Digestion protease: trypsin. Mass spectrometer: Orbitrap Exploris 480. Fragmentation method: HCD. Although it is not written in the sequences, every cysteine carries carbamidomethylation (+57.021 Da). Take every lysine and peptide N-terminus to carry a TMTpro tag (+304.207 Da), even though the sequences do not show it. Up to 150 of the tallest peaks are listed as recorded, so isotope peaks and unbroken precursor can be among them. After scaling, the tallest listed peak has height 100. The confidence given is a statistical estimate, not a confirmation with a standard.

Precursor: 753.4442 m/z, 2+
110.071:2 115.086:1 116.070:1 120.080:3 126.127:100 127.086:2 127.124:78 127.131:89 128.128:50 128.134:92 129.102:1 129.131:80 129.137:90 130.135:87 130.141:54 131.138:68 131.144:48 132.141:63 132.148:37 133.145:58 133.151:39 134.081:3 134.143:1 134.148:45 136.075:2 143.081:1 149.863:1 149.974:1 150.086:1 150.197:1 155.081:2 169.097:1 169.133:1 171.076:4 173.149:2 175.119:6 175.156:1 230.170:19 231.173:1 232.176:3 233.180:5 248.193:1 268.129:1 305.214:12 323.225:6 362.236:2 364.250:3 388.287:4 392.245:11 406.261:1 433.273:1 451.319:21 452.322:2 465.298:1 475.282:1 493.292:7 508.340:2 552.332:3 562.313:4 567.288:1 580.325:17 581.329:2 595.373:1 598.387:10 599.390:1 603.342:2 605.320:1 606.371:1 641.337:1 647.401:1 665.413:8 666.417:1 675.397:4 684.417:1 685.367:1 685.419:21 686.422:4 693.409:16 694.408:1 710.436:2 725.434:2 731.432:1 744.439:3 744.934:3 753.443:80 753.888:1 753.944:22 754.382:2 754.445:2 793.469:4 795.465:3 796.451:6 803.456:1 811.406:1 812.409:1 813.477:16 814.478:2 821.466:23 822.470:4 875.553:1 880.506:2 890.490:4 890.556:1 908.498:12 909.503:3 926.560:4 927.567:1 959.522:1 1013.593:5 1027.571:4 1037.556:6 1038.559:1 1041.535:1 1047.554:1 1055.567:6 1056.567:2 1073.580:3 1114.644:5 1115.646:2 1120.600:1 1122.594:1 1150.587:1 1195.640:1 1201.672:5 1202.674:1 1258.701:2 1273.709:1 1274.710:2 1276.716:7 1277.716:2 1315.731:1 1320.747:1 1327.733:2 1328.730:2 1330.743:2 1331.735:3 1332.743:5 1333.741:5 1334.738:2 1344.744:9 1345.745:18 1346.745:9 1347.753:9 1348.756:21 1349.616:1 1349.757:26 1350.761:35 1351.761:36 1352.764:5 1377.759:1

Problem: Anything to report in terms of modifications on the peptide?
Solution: No, nothing to report.

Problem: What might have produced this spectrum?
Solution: STSIQSFK
ID confidence: secure
Alternative assignments: none in contention

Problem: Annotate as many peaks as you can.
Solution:
imm F: 120.080
tag reporter: 126.127
tag reporter: 127.124
tag reporter: 127.131
tag reporter: 128.128
tag reporter: 128.134
tag reporter: 129.131
tag reporter: 129.137
tag reporter: 130.135
tag reporter: 130.141
tag reporter: 131.138
tag reporter: 131.144
tag reporter: 132.141
tag reporter: 132.148
tag reporter: 133.145
tag reporter: 133.151
tag reporter: 134.143
tag reporter: 134.148
intact tag: 305.214
a1: 364.250
b1: 392.245
y1: 451.319
y1 isotope: 452.322
a2: 465.298
b2-H2O: 475.282
b2: 493.292
a3: 552.332
b3-H2O: 562.313
b3: 580.325
b3 isotope: 581.329
y2: 598.387
y2 isotope: 599.390
a4: 665.413
a4 isotope: 666.417
b4-H2O: 675.397
y3: 685.419
y3 isotope: 686.422
b4: 693.409
b4 isotope: 694.408
prec-H2O^2+: 744.439
prec-H2O^2+ isotope: 744.934
prec^2+: 753.443
prec^2+ isotope: 753.944
prec^2+ 2nd isotope: 754.445
a5: 793.469
y4-H2O: 795.465
y4-NH3: 796.451
b5-H2O: 803.456
y4: 813.477
y4 isotope: 814.478
b5: 821.466
b5 isotope: 822.470
a6: 880.506
b6-H2O: 890.490
b6: 908.498
b6 isotope: 909.503
y5: 926.560
y5 isotope: 927.567
y6: 1013.593
a7: 1027.571
b7-H2O: 1037.556
b7-H2O isotope: 1038.559
b7: 1055.567
b7 isotope: 1056.567
y7: 1114.644
y7 isotope: 1115.646

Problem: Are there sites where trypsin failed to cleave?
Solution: None present.